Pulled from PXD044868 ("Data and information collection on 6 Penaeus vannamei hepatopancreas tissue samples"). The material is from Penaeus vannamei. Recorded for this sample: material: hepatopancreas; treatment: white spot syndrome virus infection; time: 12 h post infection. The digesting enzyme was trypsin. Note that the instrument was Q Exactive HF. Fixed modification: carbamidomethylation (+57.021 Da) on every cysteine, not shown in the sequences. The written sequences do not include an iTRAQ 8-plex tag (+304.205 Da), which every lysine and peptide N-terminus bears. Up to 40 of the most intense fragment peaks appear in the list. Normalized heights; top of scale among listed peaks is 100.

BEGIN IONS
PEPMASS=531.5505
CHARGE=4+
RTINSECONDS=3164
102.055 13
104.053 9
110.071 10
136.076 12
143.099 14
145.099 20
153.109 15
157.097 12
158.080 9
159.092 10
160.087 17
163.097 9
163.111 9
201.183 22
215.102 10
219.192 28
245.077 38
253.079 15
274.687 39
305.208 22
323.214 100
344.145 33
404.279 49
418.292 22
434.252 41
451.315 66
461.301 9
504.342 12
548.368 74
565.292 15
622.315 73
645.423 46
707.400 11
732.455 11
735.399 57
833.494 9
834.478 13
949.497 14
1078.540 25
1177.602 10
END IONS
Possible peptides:
* EMGLVDEVLTSPPK - 0.99
Formula: C80[13C]14H159N21[15N]2O29S
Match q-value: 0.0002
Protein match: ATP-dependent Clp protease proteolytic subunit (C7M84_001881, A0A3R7PWL4)
Residues the ladder does not order: none
Fragment annotation:
y1 451.315
y2 548.368
y2^2+ 274.687
y3 645.423
y3^2+ 323.214
y4 732.455
y5 833.494
b1 434.252
b2 565.292
b3 622.315
b4 735.399
b5 834.478
b6 949.497
b7 1078.540
b8 1177.602
a4 707.400
internal-VD 215.102
internal-DE 245.077
internal-VDE 344.145
imm E 102.055
imm M 104.053